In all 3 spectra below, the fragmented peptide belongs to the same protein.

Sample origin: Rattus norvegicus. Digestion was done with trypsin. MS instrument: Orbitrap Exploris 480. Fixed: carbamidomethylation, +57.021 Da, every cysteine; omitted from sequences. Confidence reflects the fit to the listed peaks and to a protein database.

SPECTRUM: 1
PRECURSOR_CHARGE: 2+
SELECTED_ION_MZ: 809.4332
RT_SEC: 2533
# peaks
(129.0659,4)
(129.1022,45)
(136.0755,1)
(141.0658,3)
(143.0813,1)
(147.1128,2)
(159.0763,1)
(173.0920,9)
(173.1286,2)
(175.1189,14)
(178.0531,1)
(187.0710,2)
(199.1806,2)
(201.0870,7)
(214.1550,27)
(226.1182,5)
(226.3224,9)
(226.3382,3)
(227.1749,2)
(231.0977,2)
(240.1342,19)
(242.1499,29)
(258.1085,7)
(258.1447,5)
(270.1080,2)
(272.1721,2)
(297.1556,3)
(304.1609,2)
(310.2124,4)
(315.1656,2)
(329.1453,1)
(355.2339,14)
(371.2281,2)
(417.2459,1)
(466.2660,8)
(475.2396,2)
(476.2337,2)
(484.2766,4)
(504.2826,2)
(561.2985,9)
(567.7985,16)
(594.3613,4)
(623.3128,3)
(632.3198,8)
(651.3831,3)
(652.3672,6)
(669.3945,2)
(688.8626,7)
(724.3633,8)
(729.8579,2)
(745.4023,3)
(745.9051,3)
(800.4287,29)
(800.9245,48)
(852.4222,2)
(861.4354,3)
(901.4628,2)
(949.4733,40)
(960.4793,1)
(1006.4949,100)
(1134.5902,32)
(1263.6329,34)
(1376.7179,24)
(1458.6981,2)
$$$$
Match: QLIEKGPQYGSLER [0.99]
Fragment annotation: y1 = 175.1189, y2 = 304.1609, y3 = 417.2459, y4 = 504.2826, y5 = 561.2985, y6 = 724.3633, y7 = 852.4222, y8 = 949.4733, y8++ = 475.2396, y9 = 1006.4949, y10 = 1134.5902, y10++ = 567.7985, y11 = 1263.6329, y11++ = 632.3198, y12 = 1376.7179, y12++ = 688.8626, y13++ = 745.4023, b2 = 242.1499, b3 = 355.2339, b4 = 484.2766, b6 = 669.3945, y11-H2O++ = 623.3128, b4-H2O = 466.2660, b5-H2O = 594.3613, b6-H2O = 651.3831, b6-NH3 = 652.3672, a2 = 214.1550, p-H2O++ = 800.4287, p-NH3++ = 800.9245, int. LI-CO = 199.1806, int. PQ = 226.1182, int. LI = 227.1749, int. EK-H2O = 240.1342, int. EK = 258.1447, int. EKG-H2O = 297.1556, int. EKG = 315.1656, int. IEK = 371.2281, immonium Y = 136.0755, y13++ iso1 = 745.9051

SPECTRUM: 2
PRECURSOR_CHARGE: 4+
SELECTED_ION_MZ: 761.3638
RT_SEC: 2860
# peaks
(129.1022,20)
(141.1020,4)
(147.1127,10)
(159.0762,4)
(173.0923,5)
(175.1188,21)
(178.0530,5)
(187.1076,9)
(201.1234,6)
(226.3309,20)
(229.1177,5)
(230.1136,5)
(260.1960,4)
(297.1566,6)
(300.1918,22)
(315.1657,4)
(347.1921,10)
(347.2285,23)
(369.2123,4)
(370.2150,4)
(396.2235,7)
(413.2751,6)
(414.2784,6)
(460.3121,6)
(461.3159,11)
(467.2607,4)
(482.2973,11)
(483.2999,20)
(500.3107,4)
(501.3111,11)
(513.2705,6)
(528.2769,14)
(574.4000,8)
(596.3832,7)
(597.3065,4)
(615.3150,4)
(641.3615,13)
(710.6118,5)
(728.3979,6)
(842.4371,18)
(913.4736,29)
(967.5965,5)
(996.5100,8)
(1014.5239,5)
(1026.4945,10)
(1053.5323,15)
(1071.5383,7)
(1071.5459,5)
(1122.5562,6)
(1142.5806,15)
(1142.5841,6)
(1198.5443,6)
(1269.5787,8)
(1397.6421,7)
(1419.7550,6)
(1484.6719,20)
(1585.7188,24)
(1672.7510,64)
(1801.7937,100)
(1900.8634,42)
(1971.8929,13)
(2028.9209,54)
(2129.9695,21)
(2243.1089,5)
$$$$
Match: KAEGAALSNATGAVESTSQAGDRGSVSSYDR [0.99]
Fragment annotation: y1 = 175.1188, y9 = 1026.4945, y11 = 1198.5443, y12 = 1269.5787, y13 = 1397.6421, y14 = 1484.6719, y15 = 1585.7188, y16 = 1672.7510, y17 = 1801.7937, y18 = 1900.8634, y19 = 1971.8929, y20 = 2028.9209, y21 = 2129.9695, b6 = 528.2769, b7 = 641.3615, b8 = 728.3979, b9 = 842.4371, b10 = 913.4736, b11 = 1014.5239, b12 = 1071.5459, b13 = 1142.5806, b11-H2O = 996.5100, b12-H2O = 1053.5323, int. TG = 159.0762, int. AT = 173.0923, int. SV = 187.1076, int. LS = 201.1234, int. VE = 229.1177, int. ATG = 230.1136, int. LSN-H2O = 297.1566, int. LSN = 315.1657

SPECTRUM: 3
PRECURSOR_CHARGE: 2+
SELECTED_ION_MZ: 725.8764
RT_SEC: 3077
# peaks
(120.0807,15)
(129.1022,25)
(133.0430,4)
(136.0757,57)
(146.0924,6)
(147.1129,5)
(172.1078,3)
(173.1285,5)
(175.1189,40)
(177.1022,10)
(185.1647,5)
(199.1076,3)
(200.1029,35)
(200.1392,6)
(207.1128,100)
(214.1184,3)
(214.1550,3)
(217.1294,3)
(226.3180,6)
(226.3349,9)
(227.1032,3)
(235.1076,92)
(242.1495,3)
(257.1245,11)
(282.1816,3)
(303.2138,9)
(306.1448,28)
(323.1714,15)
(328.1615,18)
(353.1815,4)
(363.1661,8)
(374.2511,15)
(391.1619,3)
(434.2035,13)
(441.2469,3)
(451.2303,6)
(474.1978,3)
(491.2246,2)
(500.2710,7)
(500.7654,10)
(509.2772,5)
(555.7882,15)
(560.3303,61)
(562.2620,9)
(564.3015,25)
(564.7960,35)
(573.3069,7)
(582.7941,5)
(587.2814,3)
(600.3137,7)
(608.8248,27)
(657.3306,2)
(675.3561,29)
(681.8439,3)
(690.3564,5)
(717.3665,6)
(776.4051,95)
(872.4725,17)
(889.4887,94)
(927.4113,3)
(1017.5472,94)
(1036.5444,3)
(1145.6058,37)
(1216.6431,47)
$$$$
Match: AYAQQLTDWAKR [0.99]
Fragment annotation: y1 = 175.1189, y2 = 303.2138, y3 = 374.2511, y4 = 560.3303, y7 = 889.4887, y8 = 1017.5472, y8++ = 509.2772, y9 = 1145.6058, y9++ = 573.3069, y10 = 1216.6431, y10++ = 608.8248, y11++ = 690.3564, b2 = 235.1076, b3 = 306.1448, b4 = 434.2035, b5 = 562.2620, y8-H2O++ = 500.2710, y8-NH3++ = 500.7654, y9-H2O++ = 564.3015, y9-NH3++ = 564.7960, y10-NH3++ = 600.3137, y11-NH3++ = 681.8439, b6-H2O = 657.3306, a2 = 207.1128, p-NH3++ = 717.3665, int. AQ-CO = 172.1078, int. AQ = 200.1029, int. AK = 200.1392, int. QL-CO = 214.1550, int. QL = 242.1495, int. QQ = 257.1245, int. AQQ = 328.1615, int. YAQ = 363.1661, int. AQQL = 441.2469, int. TDWA = 474.1978, int. YAQQ = 491.2246, immonium Y = 136.0757

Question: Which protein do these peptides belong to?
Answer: Protein kinase C and casein kinase substrate in neurons protein 1 (Pacsin1, Q9Z0W5).

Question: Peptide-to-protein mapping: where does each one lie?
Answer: AYAQQLTDWAKR (52-63), QLIEKGPQYGSLER (66-79), KAEGAALSNATGAVESTSQAGDRGSVSSYDR (319-349).

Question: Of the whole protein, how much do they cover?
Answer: Coverage = 57/441 residues = 13%.